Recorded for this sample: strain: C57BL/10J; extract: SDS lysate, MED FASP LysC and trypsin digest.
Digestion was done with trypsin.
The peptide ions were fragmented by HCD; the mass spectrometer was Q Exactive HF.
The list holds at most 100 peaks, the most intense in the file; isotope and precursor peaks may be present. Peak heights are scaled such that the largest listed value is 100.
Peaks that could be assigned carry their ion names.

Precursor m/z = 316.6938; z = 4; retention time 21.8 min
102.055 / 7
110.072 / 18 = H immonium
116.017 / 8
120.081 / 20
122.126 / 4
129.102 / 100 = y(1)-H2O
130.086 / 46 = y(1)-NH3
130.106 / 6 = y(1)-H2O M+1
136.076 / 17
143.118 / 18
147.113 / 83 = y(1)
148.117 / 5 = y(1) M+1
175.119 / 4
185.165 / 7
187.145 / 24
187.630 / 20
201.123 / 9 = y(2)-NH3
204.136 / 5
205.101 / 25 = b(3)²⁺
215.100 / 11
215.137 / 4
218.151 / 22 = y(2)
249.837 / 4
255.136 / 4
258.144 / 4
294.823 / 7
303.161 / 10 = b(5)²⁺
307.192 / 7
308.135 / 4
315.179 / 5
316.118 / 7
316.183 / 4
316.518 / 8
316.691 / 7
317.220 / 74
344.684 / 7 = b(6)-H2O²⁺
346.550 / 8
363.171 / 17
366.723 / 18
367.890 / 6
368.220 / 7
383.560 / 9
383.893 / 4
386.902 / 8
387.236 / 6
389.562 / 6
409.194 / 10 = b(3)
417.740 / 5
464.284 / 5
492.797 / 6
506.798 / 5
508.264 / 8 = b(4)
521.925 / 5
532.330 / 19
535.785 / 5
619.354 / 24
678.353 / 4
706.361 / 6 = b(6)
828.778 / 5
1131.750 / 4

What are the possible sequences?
{"HRDVPTKLVAK": "99%"}

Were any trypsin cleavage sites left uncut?
2: after R2 and K7.

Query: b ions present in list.
b3, b4, b5 and b6.

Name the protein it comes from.
Phytanoyl-CoA hydroxylase-interacting protein (Phyhip, Q8K0S0), residues 54 to 64.

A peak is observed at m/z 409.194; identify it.
m/z 409.194 is labelled b(3), which refers to the first 3 residues (HRD), charge 1+.